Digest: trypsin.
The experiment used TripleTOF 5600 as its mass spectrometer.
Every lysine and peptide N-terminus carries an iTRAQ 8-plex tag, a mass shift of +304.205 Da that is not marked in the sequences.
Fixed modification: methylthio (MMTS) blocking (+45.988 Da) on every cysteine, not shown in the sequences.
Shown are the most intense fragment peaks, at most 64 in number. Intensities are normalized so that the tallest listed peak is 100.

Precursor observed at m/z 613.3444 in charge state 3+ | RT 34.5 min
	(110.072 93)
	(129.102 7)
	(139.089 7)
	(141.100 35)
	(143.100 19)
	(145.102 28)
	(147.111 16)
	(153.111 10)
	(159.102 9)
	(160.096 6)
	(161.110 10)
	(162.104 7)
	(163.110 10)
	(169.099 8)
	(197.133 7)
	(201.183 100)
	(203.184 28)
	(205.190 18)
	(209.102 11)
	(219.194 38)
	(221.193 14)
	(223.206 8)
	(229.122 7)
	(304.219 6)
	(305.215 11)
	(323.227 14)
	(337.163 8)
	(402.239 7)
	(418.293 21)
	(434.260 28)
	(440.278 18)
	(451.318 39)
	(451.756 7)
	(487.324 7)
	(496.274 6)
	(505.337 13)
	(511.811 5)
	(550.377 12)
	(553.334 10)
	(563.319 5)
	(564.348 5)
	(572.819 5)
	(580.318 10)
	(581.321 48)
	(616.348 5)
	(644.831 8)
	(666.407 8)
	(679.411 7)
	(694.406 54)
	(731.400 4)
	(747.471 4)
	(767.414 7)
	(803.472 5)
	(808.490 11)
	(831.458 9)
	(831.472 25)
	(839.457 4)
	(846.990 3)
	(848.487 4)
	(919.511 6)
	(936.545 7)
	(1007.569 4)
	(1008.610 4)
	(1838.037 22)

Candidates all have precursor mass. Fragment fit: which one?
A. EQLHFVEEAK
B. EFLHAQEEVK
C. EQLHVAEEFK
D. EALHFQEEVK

Answer: B
Match counts for b and y ions: 2 for A, 11 for B, 2 for C and 6 for D.

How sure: 99%
Interpreted peaks: 110.072 [imm(H)], 305.215 [tag ion], 337.163 [internal HAQ], 434.260 [b1+], 451.318 [y1+], 451.756 [b5++], 550.377 [y2+], 553.334 [a2+], 563.319 [b2-H2O+], 572.819 [y7++], 581.321 [b2+], 644.831 [b8++], 666.407 [a3+], 694.406 [b3+], 803.472 [a4+], 831.472 [b4+], 919.511 [y5-NH3+], 936.545 [y5+], 1007.569 [y6+], 1838.037 [p+]